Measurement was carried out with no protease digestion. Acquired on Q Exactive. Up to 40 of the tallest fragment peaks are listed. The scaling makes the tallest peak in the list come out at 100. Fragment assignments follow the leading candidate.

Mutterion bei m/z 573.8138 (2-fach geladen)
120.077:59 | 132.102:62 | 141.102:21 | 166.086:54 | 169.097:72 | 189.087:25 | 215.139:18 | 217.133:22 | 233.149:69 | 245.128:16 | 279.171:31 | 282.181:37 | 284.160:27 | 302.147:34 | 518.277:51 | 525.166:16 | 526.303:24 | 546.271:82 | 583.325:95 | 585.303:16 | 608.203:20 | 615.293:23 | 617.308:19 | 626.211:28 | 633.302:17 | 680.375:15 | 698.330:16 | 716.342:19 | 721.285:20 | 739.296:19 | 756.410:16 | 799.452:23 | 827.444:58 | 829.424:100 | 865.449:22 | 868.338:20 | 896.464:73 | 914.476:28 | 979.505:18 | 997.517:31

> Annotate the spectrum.
- 132.102: y1 +L
- 233.149: y2 +T
- 865.449: y8
- 169.097: b2 +AP
- 282.181: b3 +L
- 526.303: b5 +PF
- 583.325: b6 +G
- 680.375: b7 +P
- 827.444: b8 +F
- 914.476: b9 +S
- 215.139: y2-H2O
- 896.464: b9-H2O
- 997.517: b10-H2O
- 141.102: a2
- 799.452: a8
- 189.087: int ST
- 217.133: int PF-CO
- 245.128: int PF
- 302.147: int PFG
- 546.271: int PFGPF
- 633.302: int PFGPFS

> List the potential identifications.
APLPFGPFSTL
How sure: 0.98